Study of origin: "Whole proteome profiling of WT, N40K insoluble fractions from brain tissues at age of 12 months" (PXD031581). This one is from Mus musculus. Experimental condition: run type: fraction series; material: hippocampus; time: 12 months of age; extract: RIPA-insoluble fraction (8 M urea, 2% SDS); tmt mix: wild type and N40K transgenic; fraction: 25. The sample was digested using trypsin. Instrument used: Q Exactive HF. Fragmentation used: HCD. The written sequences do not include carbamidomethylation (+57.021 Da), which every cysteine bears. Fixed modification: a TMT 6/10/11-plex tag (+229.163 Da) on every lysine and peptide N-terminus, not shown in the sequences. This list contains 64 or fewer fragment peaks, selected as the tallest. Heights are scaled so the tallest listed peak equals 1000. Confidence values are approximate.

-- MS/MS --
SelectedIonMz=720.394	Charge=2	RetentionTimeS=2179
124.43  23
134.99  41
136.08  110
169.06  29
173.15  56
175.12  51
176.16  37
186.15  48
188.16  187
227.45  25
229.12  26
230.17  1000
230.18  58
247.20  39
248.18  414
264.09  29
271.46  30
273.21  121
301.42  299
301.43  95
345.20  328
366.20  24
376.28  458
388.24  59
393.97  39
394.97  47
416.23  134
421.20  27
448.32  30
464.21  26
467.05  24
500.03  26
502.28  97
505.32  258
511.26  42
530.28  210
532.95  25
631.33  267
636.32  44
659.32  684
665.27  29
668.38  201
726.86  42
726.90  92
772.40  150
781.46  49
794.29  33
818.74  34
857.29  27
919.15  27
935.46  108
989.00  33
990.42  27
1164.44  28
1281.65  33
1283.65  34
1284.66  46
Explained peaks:
mz,ion
136.08,immonium Y
230.17,tag ion
345.20,b1
376.28,y1
388.24,a2
416.23,b2
502.28,a3
505.32,y2
530.28,b3
631.33,a4
659.32,b4
668.38,y3
772.40,b5
781.46,y4
935.46,b6
Candidate peptides:
1. DANEIYEK - 0.99
Chemical formula: C58[13C]8H104N12[15N]2O21; Theoretical neutral mass: 1438.7710 Da; Backbone bonds with an ion: 7 of 7